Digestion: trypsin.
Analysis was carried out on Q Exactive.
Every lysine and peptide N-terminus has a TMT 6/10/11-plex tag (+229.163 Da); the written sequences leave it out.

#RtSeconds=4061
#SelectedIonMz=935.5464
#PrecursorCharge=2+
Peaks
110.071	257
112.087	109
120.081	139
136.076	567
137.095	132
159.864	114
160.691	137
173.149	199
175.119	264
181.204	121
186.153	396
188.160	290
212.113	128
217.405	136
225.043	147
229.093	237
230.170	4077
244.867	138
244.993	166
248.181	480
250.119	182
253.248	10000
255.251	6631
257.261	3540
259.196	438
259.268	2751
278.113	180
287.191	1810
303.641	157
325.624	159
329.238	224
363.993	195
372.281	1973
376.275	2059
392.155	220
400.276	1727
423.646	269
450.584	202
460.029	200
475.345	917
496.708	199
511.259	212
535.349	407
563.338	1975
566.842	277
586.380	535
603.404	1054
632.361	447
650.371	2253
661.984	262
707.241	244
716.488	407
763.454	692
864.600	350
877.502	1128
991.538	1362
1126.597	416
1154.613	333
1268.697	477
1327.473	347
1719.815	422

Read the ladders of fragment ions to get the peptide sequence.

The 2+ precursor ion, m/z 935.5464, has neutral mass 1869.078 Da.

y ladder as read from the C-terminus, with water plus a proton (19.018) as the base:
y1 376.275: +357.257 = K(+229.16)
y2 475.345: +99.070 = V
y3 603.404: +128.059 = Q
y4 716.488: +113.084 = L/I
From: last y ion; to: whole peptide (MH+); difference: 1153.60 = a stretch of undetermined residues

The b series goes from the N-terminus, and its starting value is a proton (1.007):
b1 287.191: +286.184 = G with the terminal +229.16
b2 400.276: +113.085 = L/I
b3 563.338: +163.062 = Y
b4 650.371: +87.033 = S
b5 763.454: +113.083 = L/I
b6 877.502: +114.048 = N
b7 991.538: +114.036 = N
b8 1154.613: +163.075 = Y

Result: GIYSLNNYLQVK, 1869.077 Da (calculated). These steps cannot tell L from I.

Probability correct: 0.99
Fragment annotation: immonium Y at 136.076; cleaved tag at 230.170; a1 at 259.196; b1 at 287.191; a2 at 372.281; y1 at 376.275; int. NNY at 392.155; b2 at 400.276; y2 at 475.345; a3 at 535.349; b3 at 563.338; y3-17 at 586.380; y3 at 603.404; b4-18 at 632.361; b4 at 650.371; y4 at 716.488; b5 at 763.454; b6 at 877.502; b7 at 991.538; b8 at 1154.613